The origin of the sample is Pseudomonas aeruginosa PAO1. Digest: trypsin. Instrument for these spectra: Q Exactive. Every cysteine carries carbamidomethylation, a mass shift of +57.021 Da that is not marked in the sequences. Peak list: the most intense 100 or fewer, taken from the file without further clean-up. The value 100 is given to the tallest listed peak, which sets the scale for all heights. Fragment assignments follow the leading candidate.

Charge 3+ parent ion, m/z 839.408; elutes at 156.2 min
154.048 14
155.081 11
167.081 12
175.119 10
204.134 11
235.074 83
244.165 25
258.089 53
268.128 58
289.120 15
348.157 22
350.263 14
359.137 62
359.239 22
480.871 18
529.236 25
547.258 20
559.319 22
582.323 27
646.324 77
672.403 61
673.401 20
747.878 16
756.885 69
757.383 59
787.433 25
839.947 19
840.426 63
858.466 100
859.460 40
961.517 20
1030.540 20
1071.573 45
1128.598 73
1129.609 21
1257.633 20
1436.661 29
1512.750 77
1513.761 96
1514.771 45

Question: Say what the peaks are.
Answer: 175.119 [y1+ +R] | 359.239 [y3+ +AL] | 559.319 [y5+ +AE] | 672.403 [y6+ +L] | 787.433 [y7+ +D] | 858.466 [y8+ +A] | 1071.573 [y10+ +NV] | 1128.598 [y11+ +G] | 1257.633 [y12+ +E] | 1512.750 [y15+ +PGT] | 756.885 [y15++] | 235.074 [b2+ +SM(+15.99)] | 348.157 [b3+ +I] | 547.258 [b6+ +AAG] | 646.324 [b7+ +V] | 747.878 [y15-H2O++] | 582.323 [b7-CH4SO+] | 155.081 [internal PG] | 258.089 [internal PC] | 359.137 [internal PCT] | 673.401 [y6+ iso1] | 757.383 [y15++ iso1] | 1129.609 [y11+ iso1] | 1513.761 [y15+ iso1] | 1514.771 [y15+ iso2]

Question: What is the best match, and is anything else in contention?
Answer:
* SM(+15.99)IAAGVPCTPGTEGNVADLAEALR | 99%

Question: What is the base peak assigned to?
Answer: That peak, m/z 858.466, is y8+: the last 8 residues (ADLAEALR), charge 1+.

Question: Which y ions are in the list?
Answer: y1, y3, y5, y6, y7, y8, y10, y11, y12 and y15.